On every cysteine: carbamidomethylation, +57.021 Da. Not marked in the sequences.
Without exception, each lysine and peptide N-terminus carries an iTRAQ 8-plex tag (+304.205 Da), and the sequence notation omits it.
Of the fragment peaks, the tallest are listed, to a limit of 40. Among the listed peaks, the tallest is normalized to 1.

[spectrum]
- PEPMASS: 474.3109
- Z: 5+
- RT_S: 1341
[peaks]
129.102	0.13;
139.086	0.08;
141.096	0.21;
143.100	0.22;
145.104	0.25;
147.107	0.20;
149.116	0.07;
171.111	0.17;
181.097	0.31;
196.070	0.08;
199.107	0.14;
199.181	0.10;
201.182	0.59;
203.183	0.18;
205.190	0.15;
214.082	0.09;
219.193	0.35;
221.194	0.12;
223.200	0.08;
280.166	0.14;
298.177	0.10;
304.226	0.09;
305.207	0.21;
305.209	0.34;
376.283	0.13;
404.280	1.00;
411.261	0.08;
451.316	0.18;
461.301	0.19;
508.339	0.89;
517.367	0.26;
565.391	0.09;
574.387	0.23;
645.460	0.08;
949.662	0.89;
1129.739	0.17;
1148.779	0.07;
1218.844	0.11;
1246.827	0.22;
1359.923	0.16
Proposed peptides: {"VIKPTVLIGSSGVGK": "confident"}
PTMs: only the fixed ones
Calculated mass: 2366.5029 Da
Mass error: +6.4 ppm
Bond coverage: 8 of 14
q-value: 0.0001
Precursor neutral mass: 2366.518 Da
Matched peaks: 171.111 int. IG, 181.097 int. PT-H2O, 199.107 int. PT, 280.166 int. PTV-H2O, 298.177 int. PTV, 376.283 a(1), 404.280 b(1), 411.261 int. PTVL, 451.316 y(1), 508.339 y(2), 517.367 b(2), 574.387 b(5)++, 949.662 b(3), 1129.739 b(5)-H2O, 1218.844 a(6), 1246.827 b(6), 1359.923 b(7)

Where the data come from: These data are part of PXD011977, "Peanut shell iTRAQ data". The origin of the sample is Arachis hypogaea. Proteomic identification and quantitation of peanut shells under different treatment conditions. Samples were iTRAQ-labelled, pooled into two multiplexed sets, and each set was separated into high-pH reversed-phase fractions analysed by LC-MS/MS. Digestion enzyme: trypsin. Data acquired on TripleTOF 5600.